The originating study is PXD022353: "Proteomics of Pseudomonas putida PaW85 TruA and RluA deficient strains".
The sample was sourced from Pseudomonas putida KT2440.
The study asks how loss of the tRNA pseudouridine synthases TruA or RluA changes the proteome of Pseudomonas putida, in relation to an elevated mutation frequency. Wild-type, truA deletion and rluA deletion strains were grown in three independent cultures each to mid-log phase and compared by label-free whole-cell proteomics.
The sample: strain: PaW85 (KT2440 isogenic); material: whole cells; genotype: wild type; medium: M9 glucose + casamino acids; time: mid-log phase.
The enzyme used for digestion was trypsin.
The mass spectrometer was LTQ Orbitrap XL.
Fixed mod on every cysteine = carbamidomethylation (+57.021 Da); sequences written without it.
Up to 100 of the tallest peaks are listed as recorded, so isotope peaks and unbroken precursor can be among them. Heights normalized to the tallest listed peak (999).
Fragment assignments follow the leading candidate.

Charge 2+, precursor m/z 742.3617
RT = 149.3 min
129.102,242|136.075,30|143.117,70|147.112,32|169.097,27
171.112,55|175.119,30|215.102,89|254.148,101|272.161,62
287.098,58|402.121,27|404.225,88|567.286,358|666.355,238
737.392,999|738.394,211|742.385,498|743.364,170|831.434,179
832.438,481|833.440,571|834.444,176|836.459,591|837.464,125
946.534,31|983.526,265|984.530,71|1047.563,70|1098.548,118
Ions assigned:
- imm(Y), 136.075
- int. VA-CO, 143.117
- int. VA, 171.112
- y1, 175.119
- b2, 215.102
- int. DGN, 287.098
- int. DGND, 402.121
- y4, 404.225
- y5, 567.286
- y6, 666.355
- y7, 737.392
- y7 isotope, 738.394
- y8, 836.459
- y8 isotope, 837.464
- y9, 983.526
- y9 isotope, 984.530
- y10, 1098.548
Plausible peptides:
1) VDGNDFVAVYAASR: 99%
Molecular formula: C65H98N18O22; Calculated mass: 1482.7103 Da; Precursor error: -1.0 ppm; Explained intensity: 56%; Order not fixed by the main ion series: V1-D2, G3-N4, A11-S13